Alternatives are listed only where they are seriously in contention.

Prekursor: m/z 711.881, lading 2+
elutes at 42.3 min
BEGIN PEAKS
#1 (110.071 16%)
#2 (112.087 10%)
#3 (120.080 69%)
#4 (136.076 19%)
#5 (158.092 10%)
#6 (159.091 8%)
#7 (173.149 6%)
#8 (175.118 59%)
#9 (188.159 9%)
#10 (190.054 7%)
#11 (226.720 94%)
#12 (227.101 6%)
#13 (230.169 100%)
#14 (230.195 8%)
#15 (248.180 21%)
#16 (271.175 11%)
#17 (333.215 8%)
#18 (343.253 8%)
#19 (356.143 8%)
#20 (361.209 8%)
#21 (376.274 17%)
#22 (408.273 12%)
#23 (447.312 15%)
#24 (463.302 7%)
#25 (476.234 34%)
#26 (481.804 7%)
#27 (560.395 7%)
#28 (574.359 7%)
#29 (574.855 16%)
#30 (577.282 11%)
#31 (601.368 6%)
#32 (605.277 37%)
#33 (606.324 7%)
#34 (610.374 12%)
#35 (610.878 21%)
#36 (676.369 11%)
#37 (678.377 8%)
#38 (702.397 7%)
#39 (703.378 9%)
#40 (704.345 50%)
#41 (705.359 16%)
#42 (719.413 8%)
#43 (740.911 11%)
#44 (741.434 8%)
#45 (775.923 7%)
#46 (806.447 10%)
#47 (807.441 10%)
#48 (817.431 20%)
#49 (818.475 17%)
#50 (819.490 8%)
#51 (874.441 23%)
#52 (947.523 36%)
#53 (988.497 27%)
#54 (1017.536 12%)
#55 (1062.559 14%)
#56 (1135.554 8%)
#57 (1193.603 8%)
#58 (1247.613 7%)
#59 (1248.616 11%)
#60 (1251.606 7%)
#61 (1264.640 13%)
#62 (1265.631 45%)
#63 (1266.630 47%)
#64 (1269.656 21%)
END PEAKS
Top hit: [+229.1629]-MDEVIGNFLR
ID confidence: almost certain
Explained intensity: 52%
Precursor neutral mass: 1421.747 Da
Order not shown by the fragments: none
What each peak is: immonium R-NH3 (112.087); immonium F (120.080); y1-NH3 (158.092); y1 (175.118); intact tag (230.169); y2-NH3 (271.175); a1 (333.215); b1 (361.209); b2 (476.234); a3 (577.282); b3 (605.277); y5 (606.324); y6-NH3 (702.397); prec-NH3 2+ (703.378); b4 (704.345); b4 13C (705.359); y6 (719.413); b5 (817.431); y7 (818.475); y7 13C (819.490); b6 (874.441); y8 (947.523); b7 (988.497); y9 (1062.559); b8 (1135.554); b9 (1248.616)

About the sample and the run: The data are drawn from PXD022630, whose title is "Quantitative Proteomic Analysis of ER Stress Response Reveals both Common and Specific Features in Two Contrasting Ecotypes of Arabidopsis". Sample organism: Arabidopsis thaliana. Experimental condition: material: whole seedlings. Proteins were subjected to digestion with trypsin. For these measurements the instrument was Q Exactive and fragmentation was done by HCD.